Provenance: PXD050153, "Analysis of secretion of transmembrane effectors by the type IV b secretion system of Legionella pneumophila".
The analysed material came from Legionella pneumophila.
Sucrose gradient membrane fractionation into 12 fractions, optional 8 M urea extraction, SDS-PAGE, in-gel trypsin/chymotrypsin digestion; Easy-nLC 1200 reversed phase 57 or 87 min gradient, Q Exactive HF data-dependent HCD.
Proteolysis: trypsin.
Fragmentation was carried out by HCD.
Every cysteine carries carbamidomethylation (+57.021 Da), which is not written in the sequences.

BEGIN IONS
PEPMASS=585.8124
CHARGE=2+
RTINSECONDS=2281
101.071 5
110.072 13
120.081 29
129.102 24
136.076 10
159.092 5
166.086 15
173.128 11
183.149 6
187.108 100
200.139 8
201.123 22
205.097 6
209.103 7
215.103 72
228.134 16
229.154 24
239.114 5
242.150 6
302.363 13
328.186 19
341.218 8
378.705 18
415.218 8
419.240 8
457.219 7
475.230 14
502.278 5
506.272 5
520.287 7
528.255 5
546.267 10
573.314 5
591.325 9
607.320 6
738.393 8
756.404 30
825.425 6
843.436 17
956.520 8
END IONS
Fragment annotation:
y1 +F 166.086
y4 +HTA 475.230
y5 +A 546.267
y7 +PI 756.404
y7(2+) 378.705
y8 +S 843.436
y9 +L 956.520
b2 +DV 215.103
b3 +L 328.186
b4 +S 415.218
y4-H2O 457.219
y5-H2O 528.255
y7-H2O 738.393
y8-H2O 825.425
a2 187.108
LS-CO internal 173.128
LS internal 201.123
AH internal 209.103
HT internal 239.114
PIAH internal 419.240
PIAHT internal 520.287
PIAHTA internal 591.325
Imm-H 110.072
Imm-F 120.081
Best candidate: DVLSPIAHTAF
Chance of being right: 0.99
Mods: none | Formula: C54H83N13O16 | Monoisotopic mass: 1169.6081 Da | Backbone bonds with an ion: 6 of 10 | Observed mass: 1169.610 Da